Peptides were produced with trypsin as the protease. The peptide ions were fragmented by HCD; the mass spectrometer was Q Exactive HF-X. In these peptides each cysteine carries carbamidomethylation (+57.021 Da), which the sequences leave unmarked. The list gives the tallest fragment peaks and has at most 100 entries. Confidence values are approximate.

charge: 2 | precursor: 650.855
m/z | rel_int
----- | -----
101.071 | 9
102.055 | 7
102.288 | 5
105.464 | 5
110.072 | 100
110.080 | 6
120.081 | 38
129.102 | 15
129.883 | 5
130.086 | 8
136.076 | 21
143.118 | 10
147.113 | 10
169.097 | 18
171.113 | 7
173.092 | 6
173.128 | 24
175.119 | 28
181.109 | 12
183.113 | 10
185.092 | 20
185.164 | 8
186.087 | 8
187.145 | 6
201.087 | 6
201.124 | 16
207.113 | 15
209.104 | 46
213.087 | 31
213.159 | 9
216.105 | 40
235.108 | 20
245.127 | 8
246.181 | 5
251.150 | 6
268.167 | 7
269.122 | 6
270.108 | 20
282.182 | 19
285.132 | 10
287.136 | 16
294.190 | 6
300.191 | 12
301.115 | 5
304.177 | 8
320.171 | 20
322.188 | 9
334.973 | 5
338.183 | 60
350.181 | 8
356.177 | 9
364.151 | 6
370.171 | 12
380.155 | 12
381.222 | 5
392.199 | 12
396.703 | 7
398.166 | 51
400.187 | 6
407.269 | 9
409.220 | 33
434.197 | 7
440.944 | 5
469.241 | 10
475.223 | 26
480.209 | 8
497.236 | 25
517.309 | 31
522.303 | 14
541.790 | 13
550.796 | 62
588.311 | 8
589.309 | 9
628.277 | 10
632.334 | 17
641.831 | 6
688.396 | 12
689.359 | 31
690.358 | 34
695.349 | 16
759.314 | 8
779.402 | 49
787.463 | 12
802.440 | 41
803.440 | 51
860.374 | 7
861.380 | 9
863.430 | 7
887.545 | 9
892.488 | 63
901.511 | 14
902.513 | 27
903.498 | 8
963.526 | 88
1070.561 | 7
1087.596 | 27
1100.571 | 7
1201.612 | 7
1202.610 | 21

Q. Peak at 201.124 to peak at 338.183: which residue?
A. For a gap of 137.059, the match is histidine (H), with residue mass 137.059.

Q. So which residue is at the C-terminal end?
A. R = arginine.

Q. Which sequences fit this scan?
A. SLHALFDTLAGR
Confidence: 99%

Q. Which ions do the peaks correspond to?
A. immonium H (110.072), immonium F (120.081), a2 (173.128), y1 (175.119), b2-H2O (183.113), b2 (201.124), b3-H2O (320.171), internal-LHA (322.188), b3 (338.183), internal-FDT (364.151), a4 (381.222), b4 (409.220), y5 (517.309), b5 (522.303), y10-H2O²⁺ (541.790), y10²⁺ (550.796), y6 (632.334), y7 (779.402), y8 (892.488), y9 (963.526)

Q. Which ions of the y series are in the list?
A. y1, y5, y6, y7, y8, y9 and y10.

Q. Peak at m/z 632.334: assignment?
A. It is y6 at m/z 632.334: the last 6 residues (DTLAGR), charge 1+.

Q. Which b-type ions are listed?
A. b2, b3, b4 and b5.